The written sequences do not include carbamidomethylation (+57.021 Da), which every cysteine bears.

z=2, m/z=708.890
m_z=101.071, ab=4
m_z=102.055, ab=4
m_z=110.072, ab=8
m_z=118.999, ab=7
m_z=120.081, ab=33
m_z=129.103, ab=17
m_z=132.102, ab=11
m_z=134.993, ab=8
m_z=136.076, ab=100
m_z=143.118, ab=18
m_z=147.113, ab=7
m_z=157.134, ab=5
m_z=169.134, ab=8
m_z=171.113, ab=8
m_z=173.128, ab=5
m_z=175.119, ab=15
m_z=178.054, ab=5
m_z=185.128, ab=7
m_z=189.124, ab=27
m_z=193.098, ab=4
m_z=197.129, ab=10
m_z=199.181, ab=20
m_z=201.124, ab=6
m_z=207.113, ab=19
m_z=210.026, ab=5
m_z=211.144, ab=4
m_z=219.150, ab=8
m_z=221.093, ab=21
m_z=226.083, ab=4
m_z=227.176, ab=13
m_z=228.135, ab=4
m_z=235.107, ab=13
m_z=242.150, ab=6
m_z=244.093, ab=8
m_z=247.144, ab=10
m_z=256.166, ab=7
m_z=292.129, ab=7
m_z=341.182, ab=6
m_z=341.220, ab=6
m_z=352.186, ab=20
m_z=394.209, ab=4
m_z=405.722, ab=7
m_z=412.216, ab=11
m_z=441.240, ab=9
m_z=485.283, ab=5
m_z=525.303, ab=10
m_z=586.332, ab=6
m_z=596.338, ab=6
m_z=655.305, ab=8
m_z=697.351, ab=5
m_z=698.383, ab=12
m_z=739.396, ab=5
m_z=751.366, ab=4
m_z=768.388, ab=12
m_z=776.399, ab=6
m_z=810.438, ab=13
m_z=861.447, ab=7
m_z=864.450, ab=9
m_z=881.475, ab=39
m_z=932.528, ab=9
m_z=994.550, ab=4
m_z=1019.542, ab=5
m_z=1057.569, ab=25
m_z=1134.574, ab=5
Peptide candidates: {"IINEPTAAAIAYGL": 0.99}
Modifications: none
Share of listed intensity explained: 44%
Bonds covered: 9 of 13
Termini: one end was not made by the enzyme
Annotation:
  132.102 y1
  189.124 y2
  352.186 y3
  227.176 b2
  341.220 b3
  739.396 b7
  810.438 b8
  881.475 b9
  994.550 b10
  171.113 y2-H2O
  864.450 b9-NH3
  199.181 a2
  256.166 internal-AAI
  292.129 internal-AYG
  341.182 internal-PTAA
  412.216 internal-PTAAA
  525.303 internal-PTAAAI
  102.055 Imm-E
  136.076 Imm-Y

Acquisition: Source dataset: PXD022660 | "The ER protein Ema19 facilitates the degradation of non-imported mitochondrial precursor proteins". Species in the dataset: Chlamydomonas reinhardtii and Saccharomyces cerevisiae. Experimental condition: material: cell lysate; medium: full medium with 2% glucose; extract: GFP-Trap co-immunoprecipitation, on-bead tryptic digest. Protein digestion was performed with trypsin. Instrument used: Q Exactive HF. The peak lists were processed by MaxQuant, which moves fragments of known charge to their 1+ m/z.